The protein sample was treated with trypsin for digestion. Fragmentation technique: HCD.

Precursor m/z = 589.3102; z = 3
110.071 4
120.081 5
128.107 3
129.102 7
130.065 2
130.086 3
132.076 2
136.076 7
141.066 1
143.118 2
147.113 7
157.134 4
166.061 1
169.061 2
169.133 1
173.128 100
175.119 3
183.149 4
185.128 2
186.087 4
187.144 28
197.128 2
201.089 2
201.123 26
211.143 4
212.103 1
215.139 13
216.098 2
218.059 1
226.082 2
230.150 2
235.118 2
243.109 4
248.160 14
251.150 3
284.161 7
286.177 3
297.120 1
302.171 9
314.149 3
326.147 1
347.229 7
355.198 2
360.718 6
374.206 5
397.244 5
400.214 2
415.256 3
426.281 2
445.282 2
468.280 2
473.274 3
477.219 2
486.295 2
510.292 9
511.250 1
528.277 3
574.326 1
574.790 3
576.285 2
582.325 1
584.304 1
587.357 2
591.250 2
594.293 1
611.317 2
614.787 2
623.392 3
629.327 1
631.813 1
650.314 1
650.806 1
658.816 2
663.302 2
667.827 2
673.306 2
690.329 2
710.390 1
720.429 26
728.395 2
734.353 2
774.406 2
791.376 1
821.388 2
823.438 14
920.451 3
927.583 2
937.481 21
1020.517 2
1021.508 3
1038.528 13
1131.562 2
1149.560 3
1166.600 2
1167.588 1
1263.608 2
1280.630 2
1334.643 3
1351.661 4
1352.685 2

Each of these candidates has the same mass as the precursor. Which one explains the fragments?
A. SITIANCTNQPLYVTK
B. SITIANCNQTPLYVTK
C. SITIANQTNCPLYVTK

(C)

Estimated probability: 99%
Labelled peaks:
y1	147.113
y2	248.160
y3	347.229
y4	510.292
y6	720.429
y6²⁺	360.718
y7	823.438
y8	937.481
y9	1038.528
y11	1280.630
y12	1351.661
b2	201.123
b3	302.171
b4	415.256
b5	486.295
b7	728.395
y1-H2O	129.102
y1-NH3	130.086
y2-H2O	230.150
y8-NH3	920.451
y9-H2O	1020.517
y9-NH3	1021.508
y9-NH3²⁺	511.250
y10-NH3	1149.560
y10-H2O²⁺	574.790
y11-NH3	1263.608
y11-H2O²⁺	631.813
y12-NH3	1334.643
y12-NH3²⁺	667.827
b3-H2O	284.161
b4-H2O	397.244
b5-H2O	468.280
b6-H2O	582.325
b7-H2O	710.390
a2	173.128
int IA-CO	157.134
int PL-CO	183.149
int IA	185.128
int AN	186.087
int IT-CO	187.144
int IT-H2O	197.128
int PL	211.143
int IT	215.139
int TN	216.098
int NC	218.059
int NQ	243.109
int TIA	286.177
int ANQ	314.149
int PLY	374.206
int PLYV	473.274
int CPLY	477.219
int PLYVT	574.326
imm(Y)	136.076